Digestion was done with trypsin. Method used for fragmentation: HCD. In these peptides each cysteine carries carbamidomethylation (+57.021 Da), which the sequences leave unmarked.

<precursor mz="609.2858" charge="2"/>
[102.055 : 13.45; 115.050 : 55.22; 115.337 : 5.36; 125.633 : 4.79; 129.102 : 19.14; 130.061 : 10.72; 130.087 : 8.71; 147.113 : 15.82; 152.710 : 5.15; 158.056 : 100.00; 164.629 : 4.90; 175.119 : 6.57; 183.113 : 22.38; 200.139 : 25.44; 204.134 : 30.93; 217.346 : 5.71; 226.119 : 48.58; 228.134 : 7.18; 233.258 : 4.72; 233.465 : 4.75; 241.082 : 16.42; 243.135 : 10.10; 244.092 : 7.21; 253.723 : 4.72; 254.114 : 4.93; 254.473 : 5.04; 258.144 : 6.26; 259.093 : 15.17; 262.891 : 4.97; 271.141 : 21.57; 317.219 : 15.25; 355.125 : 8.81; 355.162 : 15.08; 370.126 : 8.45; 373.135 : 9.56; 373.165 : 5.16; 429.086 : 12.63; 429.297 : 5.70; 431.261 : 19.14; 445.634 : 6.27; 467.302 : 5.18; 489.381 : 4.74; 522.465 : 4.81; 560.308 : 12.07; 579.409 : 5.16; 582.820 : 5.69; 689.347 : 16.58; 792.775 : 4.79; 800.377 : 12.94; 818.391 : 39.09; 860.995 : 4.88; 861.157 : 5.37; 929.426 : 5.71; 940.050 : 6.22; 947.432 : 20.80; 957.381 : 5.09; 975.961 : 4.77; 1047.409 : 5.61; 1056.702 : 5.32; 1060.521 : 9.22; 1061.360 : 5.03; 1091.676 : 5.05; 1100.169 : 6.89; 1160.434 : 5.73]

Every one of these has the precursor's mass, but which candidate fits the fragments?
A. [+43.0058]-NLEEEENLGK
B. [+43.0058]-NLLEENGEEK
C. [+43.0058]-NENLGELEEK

A.

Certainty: 0.99
Identified fragments:
m/z 147.113: y1
m/z 204.134: y2
m/z 317.219: y3
m/z 431.261: y4
m/z 560.308: y5
m/z 689.347: y6
m/z 818.391: y7
m/z 947.432: y8
m/z 1060.521: y9
m/z 158.056: b1
m/z 271.141: b2
m/z 129.102: y1-H2O
m/z 130.087: y1-NH3
m/z 800.377: y7-H2O
m/z 929.426: y8-H2O
m/z 254.114: b2-NH3
m/z 130.061: a1
m/z 200.139: internal NL-CO
m/z 228.134: internal NL
m/z 241.082: internal EE-H2O
m/z 243.135: internal LE
m/z 244.092: internal EN
m/z 259.093: internal EE
m/z 355.125: internal EEN-H2O
m/z 373.135: internal EEN
m/z 102.055: imm E